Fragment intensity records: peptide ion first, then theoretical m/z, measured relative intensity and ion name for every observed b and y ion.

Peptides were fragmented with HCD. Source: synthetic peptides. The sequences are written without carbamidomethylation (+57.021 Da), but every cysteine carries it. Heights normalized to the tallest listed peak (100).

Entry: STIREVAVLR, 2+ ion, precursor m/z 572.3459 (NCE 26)
175.119	100	y1+
189.087	6	b2+
288.203	13	y2+
428.748	7	b8++
478.306	15	y8++
587.315	10	b5+
686.420	30	y6+
757.420	24	b7+
856.489	54	b8+
969.573	82	b9+

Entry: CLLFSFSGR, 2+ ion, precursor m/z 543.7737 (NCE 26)
232.140	1	y2+
274.122	65	b2+
319.172	4	y3+
350.674	1	y6++
387.206	38	b3+
407.216	1	y7++
466.241	10	y4+
534.274	4	b4+
553.273	42	y5+
621.307	1	b5+
700.341	83	y6+
813.425	100	y7+
926.509	5	y8+

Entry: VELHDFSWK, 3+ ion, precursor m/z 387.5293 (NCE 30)
147.113	38	y1+
229.118	7	b2+
240.134	6	b4++
333.192	16	y2+
410.193	100	y6++
420.224	15	y3+
466.735	22	y7++
531.256	19	y8++
567.293	19	y4+
682.320	44	y5+
819.378	31	y6+

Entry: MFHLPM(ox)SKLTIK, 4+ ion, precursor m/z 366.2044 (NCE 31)
147.113	84	y1+
208.591	2	b3++
237.668	3	y4++
260.197	27	y2+
301.715	4	y5++
311.853	11	y8+++
345.231	9	y6++
361.245	36	y3+
395.234	40	y10+++
416.175	54	b3+
418.749	11	y7++
444.257	11	y11+++
467.276	100	y8++
474.329	32	y4+
523.818	22	y9++
529.259	6	b4+
592.347	10	y10++
602.424	7	y5+
689.456	29	y6+
836.491	13	y7+
933.544	7	y8+

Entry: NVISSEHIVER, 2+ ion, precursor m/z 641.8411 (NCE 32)
175.119	21	y1+
214.119	74	b2+
304.162	5	y2+
327.203	20	b3+
403.230	11	y3+
435.227	6	y7++
478.743	20	y8++
516.314	6	y4+
535.285	38	y9++
584.820	11	y10++
653.373	24	y5+
767.368	6	b7+
782.416	8	y6+
869.448	23	y7+
956.480	100	y8+
1069.564	72	y9+

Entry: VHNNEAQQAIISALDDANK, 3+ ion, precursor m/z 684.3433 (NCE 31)
131.081	3	y2++
147.113	10	y1+
261.156	10	y2+
332.193	9	y3+
447.220	12	y4+
496.731	5	b9++
553.273	30	b10++
562.247	19	y5+
594.263	3	b5+
653.331	6	b12++
675.331	35	y6+
746.368	28	y7+
833.400	100	y8+
946.484	36	y9+
1105.538	20	b10+
1218.623	4	b11+

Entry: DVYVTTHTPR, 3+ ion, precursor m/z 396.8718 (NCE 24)
175.119	3	y1+
215.103	20	b2+
255.643	9	y4++
272.172	7	y2+
306.167	9	y5++
356.690	42	y6++
373.219	11	y3+
378.166	1	b3+
406.225	32	y7++
487.756	100	y8++
510.278	14	y4+
537.291	1	y9++
611.326	17	y5+
712.374	57	y6+
811.442	3	y7+

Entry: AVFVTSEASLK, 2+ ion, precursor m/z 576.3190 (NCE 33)
147.113	5	y1+
171.113	30	b2+
260.197	5	y2+
274.158	1	y5++
318.181	26	b3+
347.229	11	y3+
368.198	1	y7++
417.250	2	b4+
417.732	1	y8++
418.266	12	y4+
491.266	1	y9++
518.297	1	b5+
547.309	6	y5+
634.341	23	y6+
735.388	100	y7+
834.457	38	y8+
981.525	45	y9+
1080.594	1	y10+

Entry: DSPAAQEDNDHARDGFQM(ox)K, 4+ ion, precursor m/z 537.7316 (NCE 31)
147.113	27	y1+
203.066	28	b2+
294.148	7	y2+
369.178	13	y9+++
422.207	7	y3+
445.535	10	y11+++
483.877	11	y12+++
484.735	13	y8++
553.264	31	y9++
569.275	7	y4+
569.578	17	y14+++
593.257	51	y15+++
610.777	14	y10++
616.936	28	y16+++
626.297	8	y5+
649.287	100	y17+++
667.799	23	y11++
725.312	20	y12++
789.834	52	y13++
790.322	54	b15++
853.863	21	y14++
889.382	21	y15++
924.900	14	y16++
1105.521	7	y9+

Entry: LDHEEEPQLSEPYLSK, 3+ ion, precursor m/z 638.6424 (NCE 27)
147.113	3	y1+
229.118	1	b2+
234.145	11	y2+
304.176	7	y5++
347.229	7	y3+
366.177	4	b3+
377.156	3	b6++
412.213	2	y7++
425.682	24	b7++
468.755	4	y8++
489.712	36	b8++
495.220	7	b4+
510.292	4	y4+
546.254	24	b9++
581.311	20	y10++
589.770	6	b10++
607.345	67	y5+
624.262	14	b5+
654.291	2	b11++
736.388	19	y6+
753.305	83	b6+
823.420	100	y7+
850.358	8	b7+
936.504	49	y8+
978.416	45	b8+
1064.562	3	y9+
1091.500	5	b9+
1307.575	1	b11+

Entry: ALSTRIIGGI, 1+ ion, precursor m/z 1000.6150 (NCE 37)
185.128	30	b2+
272.160	23	b3+
529.309	100	b5+
642.393	18	b6+
869.520	27	b9+

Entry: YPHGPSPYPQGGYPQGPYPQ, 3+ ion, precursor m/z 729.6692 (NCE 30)
147.076	20	y1+
228.106	1	b4++
244.129	100	y2+
261.123	2	b2+
368.674	2	b7++
398.182	1	b3+
407.193	2	y3+
450.206	1	b8++
455.204	1	b4+
498.732	1	b9++
504.245	2	y4+
561.267	3	y5+
562.762	1	b10++
591.272	1	b11++
619.783	4	b12++
639.289	6	b6+
701.315	4	b13++
736.341	3	b7+
749.841	1	b14++
786.378	8	y7+
813.870	1	b15++
842.381	6	b16++
890.908	2	b17++
899.405	12	b8+
949.441	1	y8+
963.942	1	y18++
972.439	2	b18++
1124.516	2	b10+
1181.537	1	b11+
1238.559	4	b12+
1288.596	1	y12+
1401.622	12	b13+
1626.734	1	b15+
1683.755	1	b16+

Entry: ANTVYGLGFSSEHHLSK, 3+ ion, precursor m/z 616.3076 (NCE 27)
147.113	3	y1+
186.087	16	b2+
234.145	6	y2+
287.135	14	b3+
311.177	1	y5++
347.229	3	y3+
386.203	3	b4+
419.214	1	y7++
462.730	3	y8++
484.288	5	y4+
536.265	2	y9++
564.775	13	y10++
606.288	1	b6+
621.317	10	y11++
649.828	34	y12++
731.360	100	y13++
750.389	2	y6+
776.394	1	b8+
780.894	25	y14++
831.418	27	y15++
837.421	4	y7+
850.905	1	b16++
888.439	2	y16++
924.453	8	y8+
1071.522	3	y9+
1128.543	7	y10+
1241.627	1	y11+
1298.649	2	y12+
1461.712	1	y13+